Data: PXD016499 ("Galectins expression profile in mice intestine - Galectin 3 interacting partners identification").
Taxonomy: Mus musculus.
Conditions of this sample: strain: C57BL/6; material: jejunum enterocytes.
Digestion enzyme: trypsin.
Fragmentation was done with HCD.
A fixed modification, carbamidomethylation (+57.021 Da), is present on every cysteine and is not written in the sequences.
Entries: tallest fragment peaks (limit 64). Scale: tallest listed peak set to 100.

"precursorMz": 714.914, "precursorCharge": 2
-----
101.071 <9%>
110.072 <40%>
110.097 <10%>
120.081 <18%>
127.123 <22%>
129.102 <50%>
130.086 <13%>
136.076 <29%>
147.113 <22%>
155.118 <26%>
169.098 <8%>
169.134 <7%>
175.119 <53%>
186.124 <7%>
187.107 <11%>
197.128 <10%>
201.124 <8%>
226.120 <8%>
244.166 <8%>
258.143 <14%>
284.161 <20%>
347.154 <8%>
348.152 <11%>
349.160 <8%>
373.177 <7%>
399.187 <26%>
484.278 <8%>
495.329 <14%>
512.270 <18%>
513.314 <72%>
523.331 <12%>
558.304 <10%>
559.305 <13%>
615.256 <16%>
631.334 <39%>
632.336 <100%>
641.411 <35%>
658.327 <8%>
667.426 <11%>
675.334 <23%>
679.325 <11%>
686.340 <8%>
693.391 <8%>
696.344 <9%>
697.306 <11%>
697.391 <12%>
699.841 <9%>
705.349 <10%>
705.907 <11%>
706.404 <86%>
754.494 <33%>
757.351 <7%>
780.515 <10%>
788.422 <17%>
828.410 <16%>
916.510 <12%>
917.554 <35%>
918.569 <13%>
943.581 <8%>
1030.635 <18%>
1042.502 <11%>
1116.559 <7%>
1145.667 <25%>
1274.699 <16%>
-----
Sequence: [Delta:H(2)C(2)]-KEDLYLKPIQR
Match confidence: 0.80
Observed mass: 1427.813 Da
Assigned peaks:
- imm. Q, 101.071
- a1, 127.123
- imm. Y, 136.076
- b1, 155.118
- y1, 175.119
- b2, 284.161
- b3, 399.187
- a4, 484.278
- b4, 512.270
- y4, 513.314
- y5, 641.411
- b5, 675.334
- p-H2O^2+, 705.907
- p-NH3^2+, 706.404
- y6, 754.494
- b6, 788.422
- b7, 916.510
- y7, 917.554
- y8, 1030.635
- y9, 1145.667
- y10, 1274.699